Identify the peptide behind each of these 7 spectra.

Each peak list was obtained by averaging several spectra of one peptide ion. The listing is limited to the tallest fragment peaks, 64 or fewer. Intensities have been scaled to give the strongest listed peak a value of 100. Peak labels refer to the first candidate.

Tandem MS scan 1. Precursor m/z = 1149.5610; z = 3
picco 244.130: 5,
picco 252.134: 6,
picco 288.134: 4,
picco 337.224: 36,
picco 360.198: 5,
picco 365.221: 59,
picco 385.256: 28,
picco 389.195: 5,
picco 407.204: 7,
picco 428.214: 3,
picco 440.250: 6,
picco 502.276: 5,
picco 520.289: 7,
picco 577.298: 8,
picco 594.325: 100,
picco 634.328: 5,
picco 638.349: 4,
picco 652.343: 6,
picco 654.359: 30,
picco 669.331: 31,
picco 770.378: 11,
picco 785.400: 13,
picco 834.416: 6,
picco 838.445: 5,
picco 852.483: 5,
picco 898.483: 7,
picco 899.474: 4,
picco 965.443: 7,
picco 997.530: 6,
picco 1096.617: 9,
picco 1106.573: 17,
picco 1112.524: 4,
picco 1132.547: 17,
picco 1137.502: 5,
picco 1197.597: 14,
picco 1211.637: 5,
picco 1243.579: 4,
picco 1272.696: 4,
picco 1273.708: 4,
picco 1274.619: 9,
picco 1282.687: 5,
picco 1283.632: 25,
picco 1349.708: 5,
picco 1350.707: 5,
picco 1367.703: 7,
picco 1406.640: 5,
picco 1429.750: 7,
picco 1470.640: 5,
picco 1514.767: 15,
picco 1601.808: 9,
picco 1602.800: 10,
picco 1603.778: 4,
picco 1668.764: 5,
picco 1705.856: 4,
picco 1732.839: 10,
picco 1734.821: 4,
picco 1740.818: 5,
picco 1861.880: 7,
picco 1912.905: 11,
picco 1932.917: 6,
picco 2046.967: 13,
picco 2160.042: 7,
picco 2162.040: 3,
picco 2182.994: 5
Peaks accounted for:
- y3 +QGR, 360.198
- y6 +PPD, 669.331
- y7 +T, 770.378
- y10 +DNI, 1112.524
- y11 +M, 1243.579
- y12 +Y, 1406.640
- y17, 1932.917
- b13, 1367.703
- b14 +F, 1514.767
- b11-NH3, 1132.547
- b13-H2O, 1349.708
- b13-H2O isotope, 1350.707
Top hit: IIDIVQSHGADFAFPSQTLYMDNITPPDQGR
Confidence: strong

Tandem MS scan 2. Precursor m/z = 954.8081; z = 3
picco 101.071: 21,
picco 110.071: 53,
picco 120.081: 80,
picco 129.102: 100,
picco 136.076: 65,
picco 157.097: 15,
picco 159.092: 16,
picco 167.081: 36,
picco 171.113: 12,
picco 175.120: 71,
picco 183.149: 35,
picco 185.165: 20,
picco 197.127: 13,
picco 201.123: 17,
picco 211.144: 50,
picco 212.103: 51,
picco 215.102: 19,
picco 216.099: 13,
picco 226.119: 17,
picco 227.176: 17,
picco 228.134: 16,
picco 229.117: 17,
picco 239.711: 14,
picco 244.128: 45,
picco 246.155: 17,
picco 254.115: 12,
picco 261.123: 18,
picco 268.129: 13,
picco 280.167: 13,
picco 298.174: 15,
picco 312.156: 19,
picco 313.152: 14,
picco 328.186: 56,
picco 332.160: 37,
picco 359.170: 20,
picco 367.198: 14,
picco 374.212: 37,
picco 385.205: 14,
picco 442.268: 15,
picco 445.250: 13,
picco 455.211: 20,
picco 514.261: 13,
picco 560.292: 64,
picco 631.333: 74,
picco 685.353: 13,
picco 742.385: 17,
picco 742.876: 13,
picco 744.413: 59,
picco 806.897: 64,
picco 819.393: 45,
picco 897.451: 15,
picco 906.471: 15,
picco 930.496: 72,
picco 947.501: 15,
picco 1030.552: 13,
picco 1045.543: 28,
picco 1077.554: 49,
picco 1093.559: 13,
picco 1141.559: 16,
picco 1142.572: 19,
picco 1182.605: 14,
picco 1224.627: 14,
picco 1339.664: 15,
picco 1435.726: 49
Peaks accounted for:
- y1 +R, 175.120
- y2 +A, 246.155
- y3 +Q, 374.212
- y4 +W, 560.292
- y5 +A, 631.333
- y6 +L, 744.413
- y7 +W, 930.496
- y8 +F, 1077.554
- y9 +F, 1224.627
- y11 +PN, 1435.726
- b2 +IN[Deamidated], 229.117
- b11, 1142.572
- b3-H2O, 268.129
- a2, 201.123
- internal SPL-H2O, 280.167
- internal SPL, 298.174
- internal TPN, 313.152
- internal PNF, 359.170
- imm Q, 101.071
- imm F, 120.081
- imm W, 159.092
Top hit: IN[Deamidated]GTESPLLTDPSTPNFFWLAWQAR
Confidence: very strong

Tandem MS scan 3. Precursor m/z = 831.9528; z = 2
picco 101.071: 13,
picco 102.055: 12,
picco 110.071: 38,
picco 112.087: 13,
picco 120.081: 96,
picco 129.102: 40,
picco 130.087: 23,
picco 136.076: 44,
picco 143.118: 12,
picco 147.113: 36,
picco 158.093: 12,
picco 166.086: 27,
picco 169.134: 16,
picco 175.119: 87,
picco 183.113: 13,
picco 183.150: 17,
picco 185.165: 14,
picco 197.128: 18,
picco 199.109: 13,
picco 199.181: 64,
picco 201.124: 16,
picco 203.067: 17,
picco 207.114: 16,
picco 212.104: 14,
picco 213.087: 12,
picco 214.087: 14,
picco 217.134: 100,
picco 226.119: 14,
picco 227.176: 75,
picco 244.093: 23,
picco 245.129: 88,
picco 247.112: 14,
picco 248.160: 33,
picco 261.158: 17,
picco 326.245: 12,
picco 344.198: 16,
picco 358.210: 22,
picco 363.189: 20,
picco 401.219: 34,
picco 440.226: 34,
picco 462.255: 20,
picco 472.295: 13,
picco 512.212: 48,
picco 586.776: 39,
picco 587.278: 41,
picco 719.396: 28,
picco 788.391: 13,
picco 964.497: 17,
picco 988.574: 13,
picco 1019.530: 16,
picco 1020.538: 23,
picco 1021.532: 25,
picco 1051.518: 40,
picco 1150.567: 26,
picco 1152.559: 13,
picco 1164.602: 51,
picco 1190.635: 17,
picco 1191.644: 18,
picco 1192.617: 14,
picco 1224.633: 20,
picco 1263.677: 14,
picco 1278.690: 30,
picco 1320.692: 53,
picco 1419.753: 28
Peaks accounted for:
- y1 +K, 147.113
- y2 +T, 248.160
- y3 +D, 363.189
- y4 +V, 462.255
- y7 +SGI, 719.396
- y10 +GLV, 988.574
- y12 +SN[Deamidated], 1190.635
- b2 +IL, 227.176
- b3 +V, 326.245
- y1-H2O, 129.102
- y1-NH3, 130.087
- y8-NH3++, 401.219
- a2, 199.181
- y12 isotope, 1191.644
Top hit: ILVM[Oxidation]SN[Deamidated]GLVSGIVDTK
Confidence: very strong

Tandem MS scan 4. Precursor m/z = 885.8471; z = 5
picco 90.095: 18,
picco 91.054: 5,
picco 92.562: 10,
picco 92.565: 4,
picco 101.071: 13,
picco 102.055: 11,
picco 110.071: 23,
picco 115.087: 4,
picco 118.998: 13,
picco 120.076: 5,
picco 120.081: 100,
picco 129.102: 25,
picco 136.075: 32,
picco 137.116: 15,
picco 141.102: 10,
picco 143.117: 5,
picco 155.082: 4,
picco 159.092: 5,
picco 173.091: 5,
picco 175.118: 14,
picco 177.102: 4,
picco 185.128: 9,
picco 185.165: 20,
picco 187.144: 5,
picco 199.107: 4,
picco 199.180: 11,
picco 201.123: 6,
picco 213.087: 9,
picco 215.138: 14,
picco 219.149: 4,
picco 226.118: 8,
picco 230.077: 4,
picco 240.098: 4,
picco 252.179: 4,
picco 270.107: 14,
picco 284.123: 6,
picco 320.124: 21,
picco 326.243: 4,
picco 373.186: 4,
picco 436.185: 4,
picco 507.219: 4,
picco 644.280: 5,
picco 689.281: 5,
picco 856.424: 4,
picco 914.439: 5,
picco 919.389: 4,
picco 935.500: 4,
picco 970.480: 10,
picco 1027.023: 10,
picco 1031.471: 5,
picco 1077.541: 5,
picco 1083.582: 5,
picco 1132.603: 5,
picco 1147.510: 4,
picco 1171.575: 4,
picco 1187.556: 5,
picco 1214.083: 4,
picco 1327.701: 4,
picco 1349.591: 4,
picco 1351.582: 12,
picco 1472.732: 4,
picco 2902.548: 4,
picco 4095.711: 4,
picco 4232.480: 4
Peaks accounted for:
- y3 +C[Carbamidomethyl]EK, 436.185
- y4 +A, 507.219
- y5 +H, 644.280
- y15++, 856.424
- y17++ +LD, 970.480
- y18++ +I, 1027.023
- y19++ +T, 1077.541
- y22++ +SGE, 1214.083
- y25+++ +EAN, 914.439
- b3 +IVI, 326.243
- b10, 1132.603
- y1-H2O, 129.102
- a2, 185.165
- imm Q, 101.071
- imm E, 102.055
- imm H, 110.071
Top hit: IVILPHQDLCPDGAVLEANSGETILDAALRN[Deamidated]GIEIEHAC[Carbamidomethyl]EK
Confidence: strong

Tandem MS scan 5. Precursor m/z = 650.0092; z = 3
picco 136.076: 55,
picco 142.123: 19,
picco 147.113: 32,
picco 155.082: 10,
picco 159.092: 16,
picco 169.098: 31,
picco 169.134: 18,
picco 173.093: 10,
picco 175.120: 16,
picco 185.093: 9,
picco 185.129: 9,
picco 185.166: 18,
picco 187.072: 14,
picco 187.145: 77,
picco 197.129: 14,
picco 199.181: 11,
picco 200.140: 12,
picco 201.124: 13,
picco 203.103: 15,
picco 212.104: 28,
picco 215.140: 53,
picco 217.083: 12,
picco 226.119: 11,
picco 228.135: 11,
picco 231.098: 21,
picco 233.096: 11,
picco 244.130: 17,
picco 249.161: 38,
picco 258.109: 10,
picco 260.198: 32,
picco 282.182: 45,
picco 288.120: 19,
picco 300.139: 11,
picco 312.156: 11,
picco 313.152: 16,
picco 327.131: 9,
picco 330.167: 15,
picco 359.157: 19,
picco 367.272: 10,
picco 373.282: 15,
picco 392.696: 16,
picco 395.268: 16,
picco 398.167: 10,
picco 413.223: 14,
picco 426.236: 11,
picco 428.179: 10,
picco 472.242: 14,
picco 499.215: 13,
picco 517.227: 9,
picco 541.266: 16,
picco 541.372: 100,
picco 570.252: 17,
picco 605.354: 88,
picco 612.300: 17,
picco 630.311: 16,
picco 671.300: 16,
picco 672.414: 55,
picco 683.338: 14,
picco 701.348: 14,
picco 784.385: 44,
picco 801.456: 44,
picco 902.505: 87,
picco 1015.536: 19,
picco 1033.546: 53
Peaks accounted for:
- y1 +K, 147.113
- y2 +I, 260.198
- y3 +I, 373.282
- y3++, 187.145
- y5 +PA, 541.372
- y6 +M, 672.414
- y7 +E, 801.456
- y8 +T, 902.505
- y9 +M, 1033.546
- b2 +IT, 215.140
- b3 +D, 330.167
- b5 +AA, 472.242
- b7 +SA, 630.311
- b8 +A, 701.348
- y9-H2O, 1015.536
- b2-H2O, 197.129
- b3-H2O, 312.156
- b6-H2O, 541.266
- b7-H2O, 612.300
- b8-H2O, 683.338
- b9-H2O, 784.385
- internal AT-H2O, 155.082
- internal PA, 169.098
- internal AT, 173.093
- internal AI, 185.129
- internal DA, 187.072
- internal TE-CO, 203.103
- internal TD, 217.083
- internal AAT-H2O, 226.119
- internal TE, 231.098
- internal MT, 233.096
- internal AAT, 244.130
- internal DAA, 258.109
- internal PAI, 282.182
- internal TDA, 288.120
- internal MPA, 300.139
- internal TDAA, 359.157
- internal PAII, 395.268
- internal MPAI, 413.223
Top hit: ITDAASAATLMTEMPAIIK
Confidence: very strong

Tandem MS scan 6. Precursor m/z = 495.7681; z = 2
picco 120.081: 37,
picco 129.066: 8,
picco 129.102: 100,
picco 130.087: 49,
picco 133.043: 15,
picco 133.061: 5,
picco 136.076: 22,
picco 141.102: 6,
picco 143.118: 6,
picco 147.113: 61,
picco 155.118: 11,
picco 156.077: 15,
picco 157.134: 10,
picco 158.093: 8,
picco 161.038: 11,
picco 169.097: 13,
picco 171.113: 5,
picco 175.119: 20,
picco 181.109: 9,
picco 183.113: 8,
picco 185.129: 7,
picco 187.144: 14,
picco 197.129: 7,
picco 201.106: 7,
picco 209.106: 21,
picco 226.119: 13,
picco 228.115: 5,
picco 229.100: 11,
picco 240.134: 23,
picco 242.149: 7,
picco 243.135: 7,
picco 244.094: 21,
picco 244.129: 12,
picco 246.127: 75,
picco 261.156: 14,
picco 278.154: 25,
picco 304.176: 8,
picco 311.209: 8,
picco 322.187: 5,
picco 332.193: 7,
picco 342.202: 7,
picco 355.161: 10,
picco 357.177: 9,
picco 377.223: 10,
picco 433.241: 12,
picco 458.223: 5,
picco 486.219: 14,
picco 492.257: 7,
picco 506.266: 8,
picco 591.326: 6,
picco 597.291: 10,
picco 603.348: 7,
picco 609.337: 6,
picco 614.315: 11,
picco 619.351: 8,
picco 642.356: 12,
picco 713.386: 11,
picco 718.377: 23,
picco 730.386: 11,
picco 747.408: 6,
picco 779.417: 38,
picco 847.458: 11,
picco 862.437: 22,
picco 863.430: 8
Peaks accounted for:
- y1 +K, 147.113
- y2 +M, 278.154
- y3 +V, 377.223
- y4 +E, 506.266
- y5 +L, 619.351
- y6 +Q, 747.408
- y7 +D, 862.437
- b2 +KD, 244.129
- b5 +QLE, 614.315
- b6 +V, 713.386
- y1-H2O, 129.102
- y1-NH3, 130.087
- y6-NH3, 730.386
- b2-H2O, 226.119
- b3-NH3, 355.161
- b5-NH3, 597.291
- internal LEV, 342.202
- internal DQL, 357.177
- internal DQLE, 486.219
- y7 isotope, 863.430
Top hit: KDQLEVMK
Confidence: very strong

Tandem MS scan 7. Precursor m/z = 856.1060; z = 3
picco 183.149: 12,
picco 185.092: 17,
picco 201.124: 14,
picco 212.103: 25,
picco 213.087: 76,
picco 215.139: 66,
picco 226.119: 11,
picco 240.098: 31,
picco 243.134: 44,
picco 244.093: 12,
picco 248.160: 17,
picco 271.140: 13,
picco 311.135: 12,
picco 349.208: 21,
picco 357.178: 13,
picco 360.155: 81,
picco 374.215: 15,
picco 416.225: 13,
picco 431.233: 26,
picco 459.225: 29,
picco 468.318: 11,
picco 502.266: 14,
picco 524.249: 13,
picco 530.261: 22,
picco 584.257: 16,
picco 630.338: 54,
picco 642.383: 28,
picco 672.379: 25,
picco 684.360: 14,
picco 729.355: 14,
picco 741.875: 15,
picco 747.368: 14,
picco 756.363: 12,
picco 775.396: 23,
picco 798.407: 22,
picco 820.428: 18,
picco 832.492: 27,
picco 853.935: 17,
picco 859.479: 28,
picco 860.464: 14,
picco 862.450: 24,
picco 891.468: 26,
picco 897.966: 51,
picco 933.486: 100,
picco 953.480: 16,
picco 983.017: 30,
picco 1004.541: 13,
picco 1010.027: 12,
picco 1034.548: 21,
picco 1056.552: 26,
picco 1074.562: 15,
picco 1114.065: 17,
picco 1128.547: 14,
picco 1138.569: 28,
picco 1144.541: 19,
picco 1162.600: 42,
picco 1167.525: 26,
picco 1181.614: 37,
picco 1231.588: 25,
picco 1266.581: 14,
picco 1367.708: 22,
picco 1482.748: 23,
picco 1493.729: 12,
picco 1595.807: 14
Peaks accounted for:
- y2 +TK, 248.160
- y3 +T, 349.208
- y7, 832.492
- y9 +SD, 1034.548
- y10 +F, 1181.614
- y12 +SV, 1367.708
- y12++, 684.360
- y13 +D, 1482.748
- y13++, 741.875
- y14++ +L, 798.407
- y15++ +Q, 862.450
- y16++ +A, 897.966
- y17++ +A, 933.486
- y18++ +V, 983.017
- y19++ +F, 1056.552
- y20++ +D, 1114.065
- y21++ +P, 1162.600
- y21+++, 775.396
- b2 +IE, 243.134
- y15-NH3++, 853.935
- b9-H2O, 953.480
- a2, 215.139
- internal PD-CO, 185.092
- internal PD, 213.087
- internal AAQ, 271.140
- internal QLD, 357.178
- internal PDF, 360.155
- internal PDFV, 459.225
- internal PDFVA, 530.261
Top hit: IEPDFVAAQLDSVFSDVRIDTTK
Confidence: very strong

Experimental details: Biological source: Escherichia coli. Fragmentation mode: HCD.